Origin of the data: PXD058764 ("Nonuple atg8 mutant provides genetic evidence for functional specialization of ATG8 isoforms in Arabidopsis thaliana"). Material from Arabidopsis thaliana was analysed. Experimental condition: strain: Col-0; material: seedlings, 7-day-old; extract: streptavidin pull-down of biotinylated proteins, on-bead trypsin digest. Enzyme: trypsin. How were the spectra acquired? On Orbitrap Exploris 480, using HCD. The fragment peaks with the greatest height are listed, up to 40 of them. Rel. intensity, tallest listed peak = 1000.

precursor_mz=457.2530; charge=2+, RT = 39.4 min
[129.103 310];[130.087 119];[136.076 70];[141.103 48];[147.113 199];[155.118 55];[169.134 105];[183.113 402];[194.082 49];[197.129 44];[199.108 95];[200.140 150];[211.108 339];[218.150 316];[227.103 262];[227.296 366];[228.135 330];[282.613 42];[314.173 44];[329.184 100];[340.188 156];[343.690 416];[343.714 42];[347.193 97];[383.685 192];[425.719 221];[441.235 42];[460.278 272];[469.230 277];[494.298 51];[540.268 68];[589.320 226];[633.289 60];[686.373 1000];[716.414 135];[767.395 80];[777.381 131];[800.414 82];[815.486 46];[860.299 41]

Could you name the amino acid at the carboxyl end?
Lysine, K.

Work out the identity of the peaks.
y1 147.113 | y2 218.150 | y3 347.193 | y4 460.278 | y5 589.320 | y6 686.373 | y6(2+) 343.690 | y7 800.414 | b2 228.135 | b7 767.395 | y1-18 129.103 | y1-17 130.087 | y3-18 329.184 | b2-17 211.108 | a2 200.140 | PE-28 internal 199.108 | PE internal 227.103 | LEA internal 314.173 | PEL internal 340.188 | PELE internal 469.230 | PELEA internal 540.268

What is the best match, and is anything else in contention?
LNPELEAK (prob. 0.99)

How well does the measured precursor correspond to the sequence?
The m/z calculates to 457.2531, so the error is -0.2 ppm.

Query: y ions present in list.
y1, y2, y3, y4, y5, y6 and y7.

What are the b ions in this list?
b2 and b7.